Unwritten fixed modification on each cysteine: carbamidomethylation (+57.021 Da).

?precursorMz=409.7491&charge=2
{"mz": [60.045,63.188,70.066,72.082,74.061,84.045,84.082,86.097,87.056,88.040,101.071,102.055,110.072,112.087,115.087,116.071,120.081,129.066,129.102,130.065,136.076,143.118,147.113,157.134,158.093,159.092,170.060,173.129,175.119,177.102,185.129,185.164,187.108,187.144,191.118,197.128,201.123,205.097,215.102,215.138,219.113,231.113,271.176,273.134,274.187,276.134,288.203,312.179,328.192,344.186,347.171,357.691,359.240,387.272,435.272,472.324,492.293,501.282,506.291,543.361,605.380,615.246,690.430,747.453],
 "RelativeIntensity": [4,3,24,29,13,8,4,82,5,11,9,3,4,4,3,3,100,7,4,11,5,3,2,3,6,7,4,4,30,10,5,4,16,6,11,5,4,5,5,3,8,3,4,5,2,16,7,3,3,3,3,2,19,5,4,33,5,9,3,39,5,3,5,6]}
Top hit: AGFALALR (prob. 0.50); AGFALAIR (prob. 0.50)
Annotated peaks, assuming the first:
mz,ion
86.097,immonium L/I
101.071,a2
112.087,immonium R-NH3
120.081,immonium F
129.066,b2
157.134,int. AL-CO
158.093,y1-NH3
175.119,y1
177.102,int. GF-CO
185.129,int. AL
191.118,int. FA-CO
205.097,int. GF
219.113,int. FA
271.176,y2-NH3
276.134,b3
288.203,y2
347.171,b4
359.240,y3
472.324,y4
543.361,y5
690.430,y6
747.453,y7

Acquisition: Sample details: organism: Synechococcus; treatment: cyanophage infection. Digest: trypsin. For these measurements the instrument was Q Exactive and fragmentation was done by HCD.